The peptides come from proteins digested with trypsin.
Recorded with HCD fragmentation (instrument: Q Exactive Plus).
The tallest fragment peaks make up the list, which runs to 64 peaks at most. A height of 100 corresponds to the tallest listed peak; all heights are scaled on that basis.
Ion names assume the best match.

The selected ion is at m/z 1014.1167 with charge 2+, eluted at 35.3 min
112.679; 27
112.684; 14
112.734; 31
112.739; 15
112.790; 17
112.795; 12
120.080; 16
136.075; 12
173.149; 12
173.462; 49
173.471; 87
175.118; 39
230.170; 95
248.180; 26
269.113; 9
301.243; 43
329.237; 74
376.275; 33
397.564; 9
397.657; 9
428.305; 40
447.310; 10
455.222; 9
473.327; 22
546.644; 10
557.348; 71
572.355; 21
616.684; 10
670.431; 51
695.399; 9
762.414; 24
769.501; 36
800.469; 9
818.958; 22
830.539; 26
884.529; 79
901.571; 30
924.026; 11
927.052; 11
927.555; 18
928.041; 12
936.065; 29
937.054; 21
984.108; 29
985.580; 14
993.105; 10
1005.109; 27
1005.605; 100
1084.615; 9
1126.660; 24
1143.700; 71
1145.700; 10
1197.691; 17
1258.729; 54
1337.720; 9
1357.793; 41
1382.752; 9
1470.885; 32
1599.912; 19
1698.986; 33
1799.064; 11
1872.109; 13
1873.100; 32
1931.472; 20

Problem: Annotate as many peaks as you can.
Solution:
ion	m/z
y1	175.118
y5	830.539
y6	901.571
y8	1143.700
y8^2+	572.355
y9	1258.729
y10	1357.793
y11	1470.885
y12	1599.912
y12^2+	800.469
y13	1698.986
b1	329.237
b2	428.305
b3	557.348
b4	670.431
b5	769.501
b6	884.529
b8	1126.660
b9	1197.691
b11	1382.752
b13^2+	927.052
a1	301.243
prec-H2O^2+	1005.109
prec-NH3^2+	1005.605
intact tag	230.170
b13^2+ M+1	927.555

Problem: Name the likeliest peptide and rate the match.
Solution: [+229.1629]-VVELVDEIAGQLK[+229.1629]R [very strong, 99%]

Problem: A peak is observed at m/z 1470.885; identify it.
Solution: m/z 1470.885 represents y11, namely the last 11 residues (LVDEIAGQLKR), charge 1+.